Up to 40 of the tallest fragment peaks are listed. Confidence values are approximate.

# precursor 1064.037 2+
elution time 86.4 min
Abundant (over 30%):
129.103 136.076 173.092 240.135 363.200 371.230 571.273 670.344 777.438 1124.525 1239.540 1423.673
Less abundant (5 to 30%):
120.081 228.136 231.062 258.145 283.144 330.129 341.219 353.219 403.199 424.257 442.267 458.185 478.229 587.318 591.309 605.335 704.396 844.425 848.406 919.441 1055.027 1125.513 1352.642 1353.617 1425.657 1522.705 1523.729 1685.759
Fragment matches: 363.200 [y3]; 478.229 [y4]; 591.309 [y5]; 848.406 [y7]; 1124.525 [y9]; 1239.540 [y10]; 1352.642 [y11]; 1423.673 [y12]; 258.145 [b2]; 371.230 [b3]; 442.267 [b4]; 605.335 [b5]; 704.396 [b6]; 240.135 [b2-H2O]; 353.219 [b3-H2O]; 424.257 [b4-H2O]; 587.318 [b5-H2O]; 1055.027 [precursor-H2O++]; 120.081 [imm F]; 136.076 [imm Y]
Assignment: EKLAYVALDFEQELDTSR, probability 99%
PTMs: none
Matched intensity: 48%
Precursor neutral mass: 2126.059 Da

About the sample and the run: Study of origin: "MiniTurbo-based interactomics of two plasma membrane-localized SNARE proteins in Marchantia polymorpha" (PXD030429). Taxon: Marchantia polymorpha. Proteolysis was carried out with trypsin. Run on Q Exactive, fragmented with HCD.